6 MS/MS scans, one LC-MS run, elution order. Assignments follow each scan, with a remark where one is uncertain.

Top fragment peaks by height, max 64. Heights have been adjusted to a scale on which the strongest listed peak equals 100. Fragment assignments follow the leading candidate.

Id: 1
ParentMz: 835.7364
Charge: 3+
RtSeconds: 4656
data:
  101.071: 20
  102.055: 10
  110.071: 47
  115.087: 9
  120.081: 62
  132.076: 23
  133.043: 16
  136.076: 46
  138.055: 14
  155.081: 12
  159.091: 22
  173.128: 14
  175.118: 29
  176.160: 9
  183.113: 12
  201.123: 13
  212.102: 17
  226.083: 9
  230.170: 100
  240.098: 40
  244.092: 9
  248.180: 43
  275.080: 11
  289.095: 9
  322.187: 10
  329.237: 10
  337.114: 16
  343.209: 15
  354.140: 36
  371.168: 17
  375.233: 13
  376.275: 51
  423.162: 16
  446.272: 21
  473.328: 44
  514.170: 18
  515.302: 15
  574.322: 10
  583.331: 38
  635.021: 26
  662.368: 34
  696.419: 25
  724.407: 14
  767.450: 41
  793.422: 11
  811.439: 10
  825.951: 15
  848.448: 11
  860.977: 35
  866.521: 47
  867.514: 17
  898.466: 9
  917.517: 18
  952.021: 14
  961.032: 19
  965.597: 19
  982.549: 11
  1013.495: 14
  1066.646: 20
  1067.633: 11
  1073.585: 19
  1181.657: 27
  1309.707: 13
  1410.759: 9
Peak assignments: 230.170 (whole tag) | 120.081 (immonium F) | 662.368 (b4) | 175.118 (y1) | 159.091 (immonium W) | 101.071 (immonium Q) | 343.209 (y3) | 724.407 (y7) | 1013.495 (y10) | 848.448 (b5) | 793.422 (y8-H2O) | 102.055 (immonium E) | 329.237 (b1) | 811.439 (y8) | 898.466 (y9)
Peptide call: [TMT6plex]-VGFEWNEDGAGTN[Deamidated]SSPGVQPAR - about even, 60%; else [TMT6plex]-VGFEWNEDGAGTNSSPGVQPAR with an M+1 precursor - less likely, 20%; else [TMT6plex]-VGFEWN[Deamidated]EDGAGTNSSPGVQPAR - less likely, 5%

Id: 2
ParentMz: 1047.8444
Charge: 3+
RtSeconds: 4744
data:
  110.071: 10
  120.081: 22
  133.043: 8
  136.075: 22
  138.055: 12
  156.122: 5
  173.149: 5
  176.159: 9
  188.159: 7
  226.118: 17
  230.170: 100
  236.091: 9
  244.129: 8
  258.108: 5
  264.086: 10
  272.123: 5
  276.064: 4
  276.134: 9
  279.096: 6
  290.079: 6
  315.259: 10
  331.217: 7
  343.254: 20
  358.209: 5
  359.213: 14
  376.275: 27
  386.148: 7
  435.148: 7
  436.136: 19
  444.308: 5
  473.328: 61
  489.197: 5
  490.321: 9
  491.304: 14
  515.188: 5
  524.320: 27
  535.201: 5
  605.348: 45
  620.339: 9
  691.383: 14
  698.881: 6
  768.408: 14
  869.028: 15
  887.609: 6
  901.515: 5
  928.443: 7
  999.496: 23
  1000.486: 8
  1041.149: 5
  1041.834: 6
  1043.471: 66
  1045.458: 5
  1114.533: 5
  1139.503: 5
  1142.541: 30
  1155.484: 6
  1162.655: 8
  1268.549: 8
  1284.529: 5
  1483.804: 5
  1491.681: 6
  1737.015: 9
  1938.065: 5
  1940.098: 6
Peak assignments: 230.170 (whole tag) | 1043.471 (b6) | 473.328 (y2) | 605.348 (b3) | 1142.541 (b7) | 376.275 (y1) | 524.320 (y5++) | 999.496 (y13++) | 136.075 (immonium Y) | 120.081 (immonium F) | 343.254 (b1) | 226.118 (int PQ) | 768.408 (b4) | 315.259 (a1) | 490.321 (b2) | 133.043 (immonium C(cam)) | 1162.655 (y6) | 386.148 (int PQC[Carbamidomethyl]) | 928.443 (b5) | 887.609 (y4) | 698.881 (y8++) | 290.079 (int C[Carbamidomethyl]E) | 279.096 (int DY) | 515.188 (int PQC[Carbamidomethyl]E) | 444.308 (y4++) | 1483.804 (y9) | 276.064 (int C[Carbamidomethyl]D)
Peptide call: [TMT6plex]-LFDYC[Carbamidomethyl]DVPQC[Carbamidomethyl]ESSFDC[Carbamidomethyl]GK[TMT6plex]PK[TMT6plex] with an M+2 precursor - almost certain, 99%
Intensity explained: 66%

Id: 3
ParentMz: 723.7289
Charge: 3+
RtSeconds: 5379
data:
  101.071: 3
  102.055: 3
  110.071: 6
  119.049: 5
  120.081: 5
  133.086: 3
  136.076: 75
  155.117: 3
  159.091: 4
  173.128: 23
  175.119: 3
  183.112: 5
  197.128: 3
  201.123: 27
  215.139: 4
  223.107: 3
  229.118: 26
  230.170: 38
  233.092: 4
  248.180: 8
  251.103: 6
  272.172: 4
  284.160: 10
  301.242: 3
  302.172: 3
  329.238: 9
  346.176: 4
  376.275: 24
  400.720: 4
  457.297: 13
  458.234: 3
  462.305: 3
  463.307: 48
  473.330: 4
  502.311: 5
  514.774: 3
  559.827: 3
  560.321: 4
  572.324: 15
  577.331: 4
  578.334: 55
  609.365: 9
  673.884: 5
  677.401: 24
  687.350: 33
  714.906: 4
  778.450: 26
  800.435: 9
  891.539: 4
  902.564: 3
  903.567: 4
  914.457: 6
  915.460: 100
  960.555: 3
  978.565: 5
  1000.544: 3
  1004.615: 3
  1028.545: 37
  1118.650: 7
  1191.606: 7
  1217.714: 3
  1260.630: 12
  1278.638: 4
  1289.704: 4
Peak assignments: 915.460 (b6) | 136.076 (immonium Y) | 578.334 (y3) | 463.307 (y2) | 230.170 (whole tag) | 1028.545 (b7) | 687.350 (b4) | 201.123 (int SL) | 229.118 (int DI) | 778.450 (y5) | 376.275 (y1) | 677.401 (y4) | 173.128 (int SL-CO) | 572.324 (b3) | 457.297 (b2) | 1260.630 (b9-H2O) | 284.160 (int SLT-H2O) | 329.238 (b1) | 800.435 (b5) | 1191.606 (b8) | 251.103 (int YS) | 183.112 (int SL-H2O) | 978.565 (y7) | 233.092 (int YS-H2O) | 560.321 (y3-H2O) | 215.139 (int LT) | 891.539 (y6) | 1278.638 (b9) | 197.128 (int LT-H2O) | 101.071 (immonium Q) | 302.172 (int SLT) | 1000.544 (a7) | 223.107 (int YS-CO) | 301.242 (a1) | 960.555 (y7-H2O)
Peptide call: [TMT6plex]-VQN[Deamidated]DIDIYSLTVDSK[TMT6plex] - almost certain, 99%
Intensity explained: 84%

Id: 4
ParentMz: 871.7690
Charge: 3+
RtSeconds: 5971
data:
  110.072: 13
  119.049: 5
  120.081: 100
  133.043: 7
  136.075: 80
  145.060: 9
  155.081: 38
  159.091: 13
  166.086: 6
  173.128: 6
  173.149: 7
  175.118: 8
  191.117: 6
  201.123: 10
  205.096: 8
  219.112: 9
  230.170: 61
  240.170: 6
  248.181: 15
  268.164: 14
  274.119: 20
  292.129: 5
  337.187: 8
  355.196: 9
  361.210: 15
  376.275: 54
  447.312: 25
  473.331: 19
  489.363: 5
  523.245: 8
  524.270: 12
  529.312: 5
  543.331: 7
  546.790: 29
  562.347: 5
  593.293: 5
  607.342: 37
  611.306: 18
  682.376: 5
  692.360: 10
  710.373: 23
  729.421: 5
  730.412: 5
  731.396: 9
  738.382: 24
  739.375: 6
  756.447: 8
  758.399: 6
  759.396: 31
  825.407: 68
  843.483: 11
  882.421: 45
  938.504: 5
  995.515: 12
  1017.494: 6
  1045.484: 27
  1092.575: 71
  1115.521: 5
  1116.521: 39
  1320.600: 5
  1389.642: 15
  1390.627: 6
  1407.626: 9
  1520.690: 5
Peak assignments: 120.081 (immonium F) | 136.075 (immonium Y) | 1092.575 (y8) | 825.407 (b5) | 230.170 (whole tag) | 376.275 (y1) | 882.421 (b6) | 1116.521 (b8) | 155.081 (int PG) | 607.342 (y3) | 546.790 (y8++) | 1045.484 (b7) | 447.312 (y2) | 738.382 (y4) | 710.373 (b4) | 611.306 (b3) | 361.210 (b1) | 1389.642 (b11-H2O) | 268.164 (int LPG) | 524.270 (b2) | 995.515 (y7) | 692.360 (b4-H2O) | 201.123 (int SL) | 145.060 (int GS) | 219.112 (int AF) | 355.196 (int GSLP) | 205.096 (int FG) | 133.043 (immonium C(cam)) | 191.117 (int AF-CO) | 173.128 (int SL-CO) | 1017.494 (a7) | 1390.627 (b11-NH3) | 593.293 (b3-H2O) | 682.376 (a4) | 1320.600 (b10) | 292.129 (int GYA) | 938.504 (y6)
Peptide call: [TMT6plex]-MYSVN[Deamidated]GYAFGSLPGLSMC[Carbamidomethyl]AK[TMT6plex] with an M+1 precursor - highly likely, 90%
Intensity explained: 79%

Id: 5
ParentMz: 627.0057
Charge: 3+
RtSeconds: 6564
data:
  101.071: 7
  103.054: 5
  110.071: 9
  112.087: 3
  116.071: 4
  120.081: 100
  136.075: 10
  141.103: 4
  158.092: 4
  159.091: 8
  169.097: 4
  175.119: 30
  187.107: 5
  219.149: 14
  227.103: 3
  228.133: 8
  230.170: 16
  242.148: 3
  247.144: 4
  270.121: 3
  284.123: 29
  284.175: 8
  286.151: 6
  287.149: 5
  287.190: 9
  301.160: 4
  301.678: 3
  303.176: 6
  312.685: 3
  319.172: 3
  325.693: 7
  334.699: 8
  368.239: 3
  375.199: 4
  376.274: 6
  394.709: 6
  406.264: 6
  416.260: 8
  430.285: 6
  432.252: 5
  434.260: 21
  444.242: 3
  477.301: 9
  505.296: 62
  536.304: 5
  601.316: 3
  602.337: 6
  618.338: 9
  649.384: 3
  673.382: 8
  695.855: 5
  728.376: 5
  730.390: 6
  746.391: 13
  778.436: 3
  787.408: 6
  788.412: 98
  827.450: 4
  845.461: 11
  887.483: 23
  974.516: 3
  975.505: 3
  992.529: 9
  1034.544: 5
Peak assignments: 120.081 (immonium F) | 788.412 (b6) | 505.296 (b3) | 175.119 (y1) | 284.123 (int PAD) | 887.483 (b7) | 434.260 (b2) | 230.170 (whole tag) | 219.149 (int VF-CO) | 746.391 (y5) | 845.461 (y6) | 477.301 (a3) | 992.529 (y7) | 618.338 (y4) | 287.190 (b1) | 159.091 (immonium W) | 673.382 (b5) | 228.133 (int VQ) | 416.260 (y3) | 101.071 (immonium Q) | 303.176 (y2) | 406.264 (a2) | 286.151 (y2-NH3) | 1034.544 (b8) | 158.092 (y1-NH3) | 141.103 (int AP-CO) | 169.097 (int AP) | 247.144 (int VF) | 301.160 (y4-NH3++) | 375.199 (int FVQ) | 112.087 (immonium R-NH3) | 975.505 (y7-NH3) | 242.148 (int LQ)
Peptide call: [TMT6plex]-GFAPADVFVQW[Oxidation]LQR - more likely than not, 75%

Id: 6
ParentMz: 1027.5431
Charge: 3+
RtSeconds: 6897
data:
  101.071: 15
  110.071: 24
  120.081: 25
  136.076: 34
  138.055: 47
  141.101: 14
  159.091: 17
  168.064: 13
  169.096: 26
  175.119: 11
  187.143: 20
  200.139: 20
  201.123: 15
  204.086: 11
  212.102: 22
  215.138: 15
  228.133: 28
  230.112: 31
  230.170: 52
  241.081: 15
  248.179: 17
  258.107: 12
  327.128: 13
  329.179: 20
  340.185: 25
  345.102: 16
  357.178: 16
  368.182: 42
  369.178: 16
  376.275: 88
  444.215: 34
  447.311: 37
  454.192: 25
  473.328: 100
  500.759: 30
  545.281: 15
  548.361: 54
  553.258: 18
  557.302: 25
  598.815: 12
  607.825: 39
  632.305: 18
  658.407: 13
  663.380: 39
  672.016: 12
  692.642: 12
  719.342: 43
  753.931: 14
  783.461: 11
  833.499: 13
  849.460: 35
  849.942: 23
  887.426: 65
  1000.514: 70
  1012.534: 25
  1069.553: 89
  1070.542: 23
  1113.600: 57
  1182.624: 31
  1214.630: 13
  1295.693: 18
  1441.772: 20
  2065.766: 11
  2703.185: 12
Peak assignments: 1113.600 (b8) | 230.170 (whole tag) | 607.825 (b9++) | 120.081 (immonium F) | 557.302 (b8++) | 110.071 (immonium H) | 632.305 (y7) | 101.071 (immonium Q) | 1214.630 (b9) | 598.815 (b9-H2O++) | 175.119 (y1)
Peptide call: [TMT6plex]-TFRGLDGHTPQPSEGRAAPGALGSGQAGR with an M+3 precursor - about even, 60%

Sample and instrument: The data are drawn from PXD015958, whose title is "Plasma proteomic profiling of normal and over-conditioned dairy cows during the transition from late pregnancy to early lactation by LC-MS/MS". Organism: Bos taurus. The study asks how the plasma proteome of dairy cows changes during the transition from late pregnancy to early lactation, and whether it differs between over-conditioned (high body condition score) and normal cows. Plasma from 5 cows per group at days -49, +7 and +21 relative to calving was measured by TMT 10plex quantitative proteomics, with a pooled internal standard in each plex. Sample details: strain: Holstein; material: blood plasma. Proteolysis: trypsin. Data acquired on Q Exactive Plus.